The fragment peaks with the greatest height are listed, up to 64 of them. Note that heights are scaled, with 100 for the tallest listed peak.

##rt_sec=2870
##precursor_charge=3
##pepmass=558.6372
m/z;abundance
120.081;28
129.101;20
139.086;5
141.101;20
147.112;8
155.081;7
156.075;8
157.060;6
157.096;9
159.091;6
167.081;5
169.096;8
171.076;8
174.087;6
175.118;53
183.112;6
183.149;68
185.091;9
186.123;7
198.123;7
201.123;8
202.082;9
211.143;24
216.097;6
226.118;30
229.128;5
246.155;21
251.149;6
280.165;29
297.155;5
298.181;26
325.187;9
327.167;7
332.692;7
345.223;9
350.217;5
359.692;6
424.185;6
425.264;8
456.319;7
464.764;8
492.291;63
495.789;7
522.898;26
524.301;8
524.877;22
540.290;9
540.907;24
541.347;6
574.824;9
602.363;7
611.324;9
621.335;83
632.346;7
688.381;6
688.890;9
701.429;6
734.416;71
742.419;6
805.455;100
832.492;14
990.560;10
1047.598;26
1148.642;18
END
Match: GGSPLNTGK[Carbamidomethyl]ALEFVAR (confidence 90%)
Chemical formula: C73H120N22O23; Intensity explained: 61%; Cleavages seen: 12 of 15; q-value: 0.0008; Protein: Collagen alpha-3(VI) chain (COL6A3, P12111); Position in protein: 1510-1525; Species: Homo sapiens; Stretches of unproven order: G1-S3, L5-N6
Assigned peaks: 120.081 (imm. F), 157.096 (internal SP-CO), 167.081 (internal SP-H2O), 174.087 (a3), 175.118 (y1), 183.149 (internal PL-CO), 185.091 (internal SP), 202.082 (b3), 211.143 (internal PL), 216.097 (internal NT), 229.128 (y2-NH3), 246.155 (y2), 325.187 (internal PLN), 345.223 (y3), 492.291 (y4), 495.789 (y8 2+), 524.301 (y9 2+), 574.824 (y10 2+), 621.335 (y5), 688.381 (y12 2+), 734.416 (y6), 805.455 (y7), 990.560 (y8), 1047.598 (y9), 1148.642 (y10)

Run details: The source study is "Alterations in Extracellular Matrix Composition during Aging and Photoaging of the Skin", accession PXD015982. The biological source of the sample is Homo sapiens. Recorded for this sample: material: skin, inner arm (sun-protected). Protease used: trypsin. Note that the instrument was LTQ Orbitrap Velos.